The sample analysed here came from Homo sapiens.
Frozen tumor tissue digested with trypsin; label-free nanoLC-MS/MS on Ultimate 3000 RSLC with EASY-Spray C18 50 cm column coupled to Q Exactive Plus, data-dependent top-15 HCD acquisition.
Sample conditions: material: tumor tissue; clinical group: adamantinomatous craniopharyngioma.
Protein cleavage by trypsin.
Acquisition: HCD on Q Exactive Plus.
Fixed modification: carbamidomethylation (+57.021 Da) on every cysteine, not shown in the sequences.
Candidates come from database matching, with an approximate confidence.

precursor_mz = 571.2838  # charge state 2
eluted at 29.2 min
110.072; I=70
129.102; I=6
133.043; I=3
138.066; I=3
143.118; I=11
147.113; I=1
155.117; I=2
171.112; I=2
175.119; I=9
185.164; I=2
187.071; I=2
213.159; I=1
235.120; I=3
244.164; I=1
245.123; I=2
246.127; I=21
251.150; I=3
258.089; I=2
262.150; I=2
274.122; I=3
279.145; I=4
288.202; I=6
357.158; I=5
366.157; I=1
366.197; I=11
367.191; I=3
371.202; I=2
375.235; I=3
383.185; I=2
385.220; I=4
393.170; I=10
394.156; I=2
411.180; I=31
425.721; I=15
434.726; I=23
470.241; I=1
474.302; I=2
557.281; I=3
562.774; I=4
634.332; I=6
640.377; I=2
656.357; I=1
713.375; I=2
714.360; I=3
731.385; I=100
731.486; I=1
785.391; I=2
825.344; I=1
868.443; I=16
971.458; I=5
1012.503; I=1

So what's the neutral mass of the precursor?
The expression (m/z − 1.00728) × 2 evaluates to 1140.553 Da.

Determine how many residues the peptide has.
9 amino acid residues.

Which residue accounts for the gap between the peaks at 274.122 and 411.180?
The observed gap, 137.058, agrees with the residue mass of histidine (H), 137.059.

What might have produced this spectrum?
CLHPCVISR
How sure: confident, 99%

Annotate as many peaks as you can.
110.07 = imm(H), 133.04 = a1, 175.12 = y1, 185.16 = internal-VI-CO, 213.16 = internal-VI, 235.12 = internal-HP, 245.12 = y2-NH3, 246.13 = a2, 251.15 = internal-LH, 258.09 = internal-PC, 262.15 = y2, 274.12 = b2, 357.16 = internal-PCV, 366.20 = y6 2+, 375.24 = y3, 383.19 = a3, 393.17 = b3-H2O, 411.18 = b3, 425.72 = y7-H2O 2+, 434.73 = y7 2+, 470.24 = internal-PCVI, 474.30 = y4, 562.77 = p-NH3 2+, 634.33 = y5, 713.38 = y6-H2O, 714.36 = y6-NH3, 731.39 = y6, 868.44 = y7

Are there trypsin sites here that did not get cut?
There are none.

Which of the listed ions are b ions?
b2 and b3.

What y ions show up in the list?
y1, y2, y3, y4, y5, y6 and y7.